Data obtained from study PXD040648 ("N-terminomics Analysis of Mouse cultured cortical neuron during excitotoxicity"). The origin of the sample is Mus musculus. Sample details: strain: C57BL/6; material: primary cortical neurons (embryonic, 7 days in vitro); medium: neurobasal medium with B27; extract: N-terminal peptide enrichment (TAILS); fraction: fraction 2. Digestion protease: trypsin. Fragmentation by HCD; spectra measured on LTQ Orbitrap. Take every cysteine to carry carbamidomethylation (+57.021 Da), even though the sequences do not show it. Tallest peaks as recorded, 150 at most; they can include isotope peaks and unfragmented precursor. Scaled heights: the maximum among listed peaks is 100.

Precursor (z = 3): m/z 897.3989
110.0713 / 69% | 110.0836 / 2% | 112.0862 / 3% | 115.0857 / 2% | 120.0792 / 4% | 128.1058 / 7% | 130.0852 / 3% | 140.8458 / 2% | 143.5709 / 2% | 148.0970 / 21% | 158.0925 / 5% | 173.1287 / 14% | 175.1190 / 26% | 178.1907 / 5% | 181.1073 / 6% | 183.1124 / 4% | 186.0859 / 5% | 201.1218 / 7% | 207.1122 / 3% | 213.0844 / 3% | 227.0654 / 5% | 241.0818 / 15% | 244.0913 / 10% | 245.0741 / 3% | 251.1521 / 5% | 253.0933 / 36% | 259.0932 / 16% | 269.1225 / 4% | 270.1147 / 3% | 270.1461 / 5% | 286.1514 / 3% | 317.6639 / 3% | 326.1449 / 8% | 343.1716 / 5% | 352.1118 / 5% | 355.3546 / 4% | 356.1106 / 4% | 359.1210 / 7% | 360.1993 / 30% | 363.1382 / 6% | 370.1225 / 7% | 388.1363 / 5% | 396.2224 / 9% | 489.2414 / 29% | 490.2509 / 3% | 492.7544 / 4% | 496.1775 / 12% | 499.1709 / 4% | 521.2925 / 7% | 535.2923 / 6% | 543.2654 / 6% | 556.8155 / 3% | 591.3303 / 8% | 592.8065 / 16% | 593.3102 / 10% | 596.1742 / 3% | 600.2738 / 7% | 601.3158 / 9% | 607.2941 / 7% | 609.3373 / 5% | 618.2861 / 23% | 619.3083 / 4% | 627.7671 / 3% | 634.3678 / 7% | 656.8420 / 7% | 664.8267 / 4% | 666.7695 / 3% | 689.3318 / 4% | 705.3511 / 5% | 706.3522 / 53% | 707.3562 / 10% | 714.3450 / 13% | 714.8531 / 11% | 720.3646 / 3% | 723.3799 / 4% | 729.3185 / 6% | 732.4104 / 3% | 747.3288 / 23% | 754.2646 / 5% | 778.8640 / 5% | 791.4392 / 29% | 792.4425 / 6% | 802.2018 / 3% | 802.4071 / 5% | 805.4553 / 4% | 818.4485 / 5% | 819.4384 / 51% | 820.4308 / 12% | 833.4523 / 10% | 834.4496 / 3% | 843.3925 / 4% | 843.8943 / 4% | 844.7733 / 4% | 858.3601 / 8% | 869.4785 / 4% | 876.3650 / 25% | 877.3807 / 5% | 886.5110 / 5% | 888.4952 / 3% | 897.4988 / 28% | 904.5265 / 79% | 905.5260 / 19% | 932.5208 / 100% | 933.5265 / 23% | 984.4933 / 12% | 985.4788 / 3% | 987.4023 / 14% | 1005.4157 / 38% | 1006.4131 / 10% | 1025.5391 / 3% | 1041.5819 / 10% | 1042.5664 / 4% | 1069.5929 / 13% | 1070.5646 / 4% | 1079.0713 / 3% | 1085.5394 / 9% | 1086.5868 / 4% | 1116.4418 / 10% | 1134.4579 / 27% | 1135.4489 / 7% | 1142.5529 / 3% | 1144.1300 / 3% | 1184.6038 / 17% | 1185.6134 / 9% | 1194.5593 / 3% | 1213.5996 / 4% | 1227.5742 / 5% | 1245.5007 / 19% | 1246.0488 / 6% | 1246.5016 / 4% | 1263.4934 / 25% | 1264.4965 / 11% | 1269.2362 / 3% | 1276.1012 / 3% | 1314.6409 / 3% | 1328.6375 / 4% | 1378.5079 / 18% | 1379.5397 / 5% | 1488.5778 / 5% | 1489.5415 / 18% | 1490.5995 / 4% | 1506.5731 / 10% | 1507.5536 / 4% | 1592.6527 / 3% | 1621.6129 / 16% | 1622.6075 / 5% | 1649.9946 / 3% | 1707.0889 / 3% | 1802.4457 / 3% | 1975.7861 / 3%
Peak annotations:
| m/z | ion |
|---|---|
| 110.0713 | Imm-H |
| 112.0862 | Imm-R-NH3 |
| 120.0792 | Imm-F |
| 158.0925 | y1-NH3 |
| 173.1287 | a2 |
| 175.1190 | y1 |
| 183.1124 | b2-H2O |
| 186.0859 | internal GQ |
| 201.1218 | b2 |
| 241.0818 | internal EE-H2O |
| 244.0913 | internal DQ |
| 251.1521 | internal IH |
| 253.0933 | internal HD |
| 259.0932 | internal EE |
| 270.1461 | b3-H2O |
| 286.1514 | y2-NH3 |
| 343.1716 | y3-NH3 |
| 359.1210 | internal DQD |
| 360.1993 | y3 |
| 370.1225 | internal EEE-H2O |
| 388.1363 | internal EEE |
| 489.2414 | y4 |
| 496.1775 | internal HDQD |
| 535.2923 | b9^2 |
| 591.3303 | b5 |
| 592.8065 | b10^2 |
| 593.3102 | b10^2 isotope |
| 600.2738 | y5-H2O |
| 618.2861 | y5 |
| 656.8420 | b11^2 |
| 689.3318 | b6-NH3 |
| 705.3511 | b12-H2O^2 |
| 706.3522 | b6 |
| 707.3562 | b6 isotope |
| 714.3450 | b12^2 |
| 714.8531 | b12^2 isotope |
| 729.3185 | y6-H2O |
| 747.3288 | y6 |
| 778.8640 | b13^2 |
| 791.4392 | a7 |
| 792.4425 | a7 isotope |
| 802.4071 | b7-NH3 |
| 819.4384 | b7 |
| 843.3925 | b14^2 |
| 843.8943 | b14^2 isotope |
| 858.3601 | y7-H2O |
| 876.3650 | y7 |
| 904.5265 | a8 |
| 905.5260 | a8 isotope |
| 932.5208 | b8 |
| 933.5265 | b8 isotope |
| 987.4023 | y8-H2O |
| 1005.4157 | y8 |
| 1006.4131 | y8 isotope |
| 1041.5819 | a9 |
| 1069.5929 | b9 |
| 1116.4418 | y9-H2O |
| 1134.4579 | y9 |
| 1184.6038 | b10 |
| 1185.6134 | b10 isotope |
| 1245.5007 | y10-H2O |
| 1246.5016 | y10-H2O isotope |
| 1263.4934 | y10 |
| 1264.4965 | y10 isotope |
| 1378.5079 | y11 |
| 1488.5778 | y12-H2O |
| 1489.5415 | y12-NH3 |
| 1506.5731 | y12 |
| 1621.6129 | y13 |
| 1622.6075 | y13 isotope |
Assignment: VTSFRDLIHDQDEEEEEEEGQR, 99%
Modifications: none; Precursor error: +0.3 ppm; Intensity explained: 74%; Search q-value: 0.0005; From protein: NSFL1 cofactor p47 (Nsfl1c, Q9CZ44); Measured neutral mass: 2689.175 Da; Order taken from the database: V1-T2, S3-R5, G20-Q21